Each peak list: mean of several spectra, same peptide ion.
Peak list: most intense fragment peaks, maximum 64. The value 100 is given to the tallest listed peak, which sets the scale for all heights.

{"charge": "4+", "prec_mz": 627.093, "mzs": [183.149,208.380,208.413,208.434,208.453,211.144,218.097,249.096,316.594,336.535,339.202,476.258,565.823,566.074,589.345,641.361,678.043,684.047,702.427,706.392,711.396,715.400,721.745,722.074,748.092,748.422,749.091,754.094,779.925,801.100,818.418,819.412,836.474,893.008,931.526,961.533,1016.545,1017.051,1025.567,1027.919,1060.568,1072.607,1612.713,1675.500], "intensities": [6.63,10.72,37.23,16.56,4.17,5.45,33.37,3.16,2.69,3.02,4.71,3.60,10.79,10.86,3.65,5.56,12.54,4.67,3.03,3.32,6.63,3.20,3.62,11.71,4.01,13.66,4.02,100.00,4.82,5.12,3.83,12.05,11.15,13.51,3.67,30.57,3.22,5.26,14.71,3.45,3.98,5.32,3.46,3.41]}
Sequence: NMPLQHLLEQIKELEKEREK
Posterior probability: 99%
Lower-ranked matches: -
Elemental formula: C109H185N31O34S; Matched intensity: 65%; Cleavages seen: 11 of 19; Source protein: Desmoplakin (DSP, P15924); Location: 408-427
Explained peaks: 818.418 -> y6, 931.526 -> y7, 1060.568 -> y8, 715.400 -> y11^2+, 779.925 -> y12^2+, 836.474 -> y13^2+, 893.008 -> y14^2+, 961.533 -> y15^2+, 641.361 -> y15^3+, 1025.567 -> y16^2+, 684.047 -> y16^3+, 721.745 -> y17^3+, 754.094 -> y18^3+, 565.823 -> y18^4+, 706.392 -> y11-H2O^2+, 1016.545 -> y16-H2O^2+, 1017.051 -> y16-NH3^2+, 218.097 -> a2, 183.149 -> internal PL-CO, 211.144 -> internal PL, 339.202 -> internal PLQ, 476.258 -> internal PLQH, 589.345 -> internal PLQHL, 702.427 -> internal PLQHLL, 566.074 -> y18^4+ isotope

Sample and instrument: The biological source of the sample is Homo sapiens. MS/MS fragmentation: HCD.